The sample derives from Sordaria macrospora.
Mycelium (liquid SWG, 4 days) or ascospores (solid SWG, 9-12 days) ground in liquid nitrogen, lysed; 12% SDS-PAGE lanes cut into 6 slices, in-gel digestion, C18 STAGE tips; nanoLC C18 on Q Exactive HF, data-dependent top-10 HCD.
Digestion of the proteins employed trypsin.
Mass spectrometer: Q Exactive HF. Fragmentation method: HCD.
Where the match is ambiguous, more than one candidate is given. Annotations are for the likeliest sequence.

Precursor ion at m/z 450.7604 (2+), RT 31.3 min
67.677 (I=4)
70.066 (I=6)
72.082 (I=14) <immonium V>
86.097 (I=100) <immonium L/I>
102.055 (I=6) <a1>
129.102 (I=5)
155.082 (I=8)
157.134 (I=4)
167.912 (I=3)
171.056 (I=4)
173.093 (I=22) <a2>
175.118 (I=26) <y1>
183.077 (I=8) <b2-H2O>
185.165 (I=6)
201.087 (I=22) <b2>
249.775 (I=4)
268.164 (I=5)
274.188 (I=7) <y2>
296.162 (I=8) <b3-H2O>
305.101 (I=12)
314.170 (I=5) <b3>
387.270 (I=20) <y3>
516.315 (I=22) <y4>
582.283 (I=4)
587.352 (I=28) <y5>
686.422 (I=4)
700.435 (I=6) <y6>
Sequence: EALAELVR
Match probability: 99%
PTMs: none; Formula: C39H69N11O13; Calculated monoisotopic mass: 899.5076 Da; Precursor mass error: -1.5 ppm; Matched intensity: 81%; Bonds covered: 6 of 7; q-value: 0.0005; Species: Sordaria macrospora; Precursor neutral mass: 899.506 Da; Order not shown by the fragments: E1-A2